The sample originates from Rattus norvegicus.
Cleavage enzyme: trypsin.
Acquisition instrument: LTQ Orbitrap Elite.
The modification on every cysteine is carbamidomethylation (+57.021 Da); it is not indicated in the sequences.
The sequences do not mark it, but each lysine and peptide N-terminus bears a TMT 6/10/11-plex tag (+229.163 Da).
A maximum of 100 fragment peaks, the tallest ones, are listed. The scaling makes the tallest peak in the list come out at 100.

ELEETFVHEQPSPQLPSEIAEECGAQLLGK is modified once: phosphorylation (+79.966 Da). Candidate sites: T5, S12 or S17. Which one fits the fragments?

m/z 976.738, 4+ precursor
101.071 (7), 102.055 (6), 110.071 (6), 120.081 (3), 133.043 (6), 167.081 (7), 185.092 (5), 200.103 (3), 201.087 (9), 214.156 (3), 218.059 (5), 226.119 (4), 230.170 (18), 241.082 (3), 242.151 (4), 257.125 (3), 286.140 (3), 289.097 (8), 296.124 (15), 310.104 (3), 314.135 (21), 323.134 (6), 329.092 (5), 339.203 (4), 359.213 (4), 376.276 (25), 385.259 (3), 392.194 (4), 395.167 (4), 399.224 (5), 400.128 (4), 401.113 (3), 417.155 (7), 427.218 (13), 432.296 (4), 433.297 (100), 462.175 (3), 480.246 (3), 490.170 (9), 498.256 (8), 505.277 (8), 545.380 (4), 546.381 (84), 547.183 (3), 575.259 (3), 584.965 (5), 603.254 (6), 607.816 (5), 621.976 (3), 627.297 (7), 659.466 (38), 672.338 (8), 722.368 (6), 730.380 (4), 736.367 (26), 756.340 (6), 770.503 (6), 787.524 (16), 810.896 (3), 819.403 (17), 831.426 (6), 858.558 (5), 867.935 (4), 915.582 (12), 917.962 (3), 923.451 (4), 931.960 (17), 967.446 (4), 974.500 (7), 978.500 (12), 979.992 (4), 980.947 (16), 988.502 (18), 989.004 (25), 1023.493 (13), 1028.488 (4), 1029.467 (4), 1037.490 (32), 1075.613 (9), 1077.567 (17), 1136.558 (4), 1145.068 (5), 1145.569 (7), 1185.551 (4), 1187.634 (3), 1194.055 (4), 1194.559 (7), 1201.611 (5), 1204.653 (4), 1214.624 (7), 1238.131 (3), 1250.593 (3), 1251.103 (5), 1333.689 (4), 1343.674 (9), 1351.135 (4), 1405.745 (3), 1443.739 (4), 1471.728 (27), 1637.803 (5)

Judged by b14++ at 980.947 and b15++ at 1037.490, the fit is to S12 and not to S17. Supporting ion data: b10++ at 736.367, b7 at 1077.567 and b10 at 1471.728. Fit: S12, not T5. With the modification at S12, the peptide reads ELEETFVHEQPS[Phospho]PQLPSEIAEECGAQLLGK.

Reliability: confident
Assigned peaks: 101.071 -> immonium Q, 102.055 -> immonium E, 110.071 -> immonium H, 120.081 -> immonium F, 133.043 -> immonium C(cam), 167.081 -> internal PS-H2O, 185.092 -> internal PS, 200.103 -> internal AQ, 201.087 -> internal AE, 214.156 -> internal QL-CO, 218.059 -> internal CG, 226.119 -> internal QP, 230.170 -> cleaved tag, 242.151 -> internal QL, 257.125 -> internal GAQ, 289.097 -> internal CGA, 296.124 -> internal PSE-H2O, 314.135 -> internal PSE, 339.203 -> internal PQL, 359.213 -> b1, 376.276 -> y1, 395.167 -> internal HEQ, 417.155 -> internal CGAQ, 427.218 -> internal LPSE, 433.297 -> y2, 490.170 -> internal QPS[Phospho]P, 498.256 -> internal PSEIA, 546.381 -> y3, 603.254 -> internal PS[Phospho]PQL, 607.816 -> b8++, 627.297 -> internal PSEIAE, 659.466 -> y4, 672.338 -> b9++, 730.380 -> b4, 736.367 -> b10++, 770.503 -> y5-NH3, 787.524 -> y5, 819.403 -> b12-H3PO4++, 831.426 -> b5, 858.558 -> y6, 867.935 -> b13-H3PO4++, 915.582 -> y7, 931.960 -> b14-H3PO4++, 978.500 -> b6, 980.947 -> b14++, 988.502 -> b15-H3PO4++, 989.004 -> b15-H3PO4++ isotope, 1028.488 -> b15-H2O++, 1037.490 -> b15++, 1075.613 -> y8, 1077.567 -> b7, 1145.068 -> b18-H3PO4++, 1145.569 -> b18-H3PO4++ isotope, 1185.551 -> b18-NH3++, 1187.634 -> y9-NH3, 1194.055 -> b18++, 1194.559 -> b18++ isotope, 1201.611 -> b19-H3PO4++, 1204.653 -> y9, 1214.624 -> b8, 1250.593 -> b19++, 1251.103 -> b19++ isotope, 1333.689 -> y10, 1343.674 -> b9, 1443.739 -> a10, 1471.728 -> b10, 1637.803 -> b12-H3PO4